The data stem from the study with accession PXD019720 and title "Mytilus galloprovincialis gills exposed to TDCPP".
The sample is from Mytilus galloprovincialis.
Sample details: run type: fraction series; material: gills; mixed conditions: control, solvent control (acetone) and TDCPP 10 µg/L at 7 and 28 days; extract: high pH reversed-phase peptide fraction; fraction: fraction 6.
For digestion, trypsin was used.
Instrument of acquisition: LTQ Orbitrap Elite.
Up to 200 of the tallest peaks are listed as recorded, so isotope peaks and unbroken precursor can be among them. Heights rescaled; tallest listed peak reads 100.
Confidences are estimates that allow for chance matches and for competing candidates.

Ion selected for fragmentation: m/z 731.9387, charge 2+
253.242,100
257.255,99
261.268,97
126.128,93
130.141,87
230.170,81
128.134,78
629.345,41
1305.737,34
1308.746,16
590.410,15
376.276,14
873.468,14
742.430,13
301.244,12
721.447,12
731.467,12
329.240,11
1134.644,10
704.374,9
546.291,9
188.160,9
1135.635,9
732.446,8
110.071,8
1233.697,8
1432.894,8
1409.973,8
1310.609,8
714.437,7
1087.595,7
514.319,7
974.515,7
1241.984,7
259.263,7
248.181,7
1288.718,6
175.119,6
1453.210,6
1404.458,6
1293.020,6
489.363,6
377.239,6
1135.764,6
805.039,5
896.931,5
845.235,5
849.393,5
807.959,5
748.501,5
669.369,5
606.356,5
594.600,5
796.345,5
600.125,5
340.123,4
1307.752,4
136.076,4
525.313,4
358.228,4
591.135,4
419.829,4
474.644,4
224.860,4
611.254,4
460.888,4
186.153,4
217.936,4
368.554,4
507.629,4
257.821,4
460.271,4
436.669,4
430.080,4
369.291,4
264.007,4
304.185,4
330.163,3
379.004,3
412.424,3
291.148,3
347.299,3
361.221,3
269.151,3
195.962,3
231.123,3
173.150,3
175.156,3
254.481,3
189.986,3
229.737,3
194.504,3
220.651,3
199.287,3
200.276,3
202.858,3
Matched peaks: y1+ at 376.28, y2+ at 489.36, y3+ at 590.41, y4+ at 721.45, y4++ at 361.22, y8+ at 1134.64, b1+ at 329.24, b3+ at 514.32, b4+ at 629.35, b5+ at 742.43, b6+ at 873.47, b7+ at 974.52, b8+ at 1087.60, a1+ at 301.24, a5+ at 714.44, cleaved tag at 230.17, tag reporter at 126.13, tag reporter at 128.13, tag reporter at 130.14
Possible sequences:
1. [TMT6plex]-VNADIMTIK[TMT6plex] [99%]
Modified residues: a TMT 6/10/11-plex tag on the N-terminus and a TMT 6/10/11-plex tag on K9
Precursor error: -0.2 ppm
Intensity explained: 42%
Protein: DUF4200 domain-containing protein (MGAL_10B056107, A0A8B6DXH9)
Position in protein: 234-242
Order taken from the database: N2-A3